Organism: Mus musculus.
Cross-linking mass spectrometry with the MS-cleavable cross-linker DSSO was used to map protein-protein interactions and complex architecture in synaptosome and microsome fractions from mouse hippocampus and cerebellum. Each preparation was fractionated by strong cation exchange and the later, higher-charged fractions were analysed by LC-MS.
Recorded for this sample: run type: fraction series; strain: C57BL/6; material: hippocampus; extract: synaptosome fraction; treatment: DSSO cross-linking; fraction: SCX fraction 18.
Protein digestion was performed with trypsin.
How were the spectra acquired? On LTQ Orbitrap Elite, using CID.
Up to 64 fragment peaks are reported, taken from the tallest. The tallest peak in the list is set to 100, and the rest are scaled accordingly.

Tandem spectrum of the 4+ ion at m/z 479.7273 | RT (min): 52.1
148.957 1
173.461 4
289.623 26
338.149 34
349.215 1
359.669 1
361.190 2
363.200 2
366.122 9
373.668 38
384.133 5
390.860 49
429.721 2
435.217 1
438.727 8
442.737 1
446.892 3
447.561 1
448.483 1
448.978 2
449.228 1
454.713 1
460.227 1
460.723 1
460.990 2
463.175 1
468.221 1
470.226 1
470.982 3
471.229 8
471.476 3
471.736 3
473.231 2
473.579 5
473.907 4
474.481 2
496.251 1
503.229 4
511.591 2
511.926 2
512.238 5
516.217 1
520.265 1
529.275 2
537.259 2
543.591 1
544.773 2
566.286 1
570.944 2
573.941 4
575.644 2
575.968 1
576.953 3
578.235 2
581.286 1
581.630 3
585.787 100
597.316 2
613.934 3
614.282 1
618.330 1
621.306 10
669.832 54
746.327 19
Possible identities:
- HMDPPPAPMQDRSPSPR (very likely, 90%)
Mods: none
Molecular formula: C80H126N26O25S2
Precursor mass error: -1.5 ppm
Explained intensity: 78%
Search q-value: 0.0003
From protein: Microtubule-associated protein 1B (Map1b, P14873)
Protein positions: 2193-2209
Species: Mus musculus
Neutral mass: 1914.880 Da
Order taken from the database: H1-D3, Q10-R17
Ions assigned:
ion	m/z
y10 2+	585.787
y12 2+	669.832
y10 3+	390.860
b7 2+	373.668
b6 2+	338.149
b5 2+	289.623
b7	746.327
y11 2+	621.306
b3-H2O	366.122
b3	384.133
y8 2+	471.736
y12 3+	446.892
y9 2+	537.259
b5	578.235
y14 3+ isotope	511.926
y14 3+	511.591
internal PPPA	363.200
b4-H2O	463.175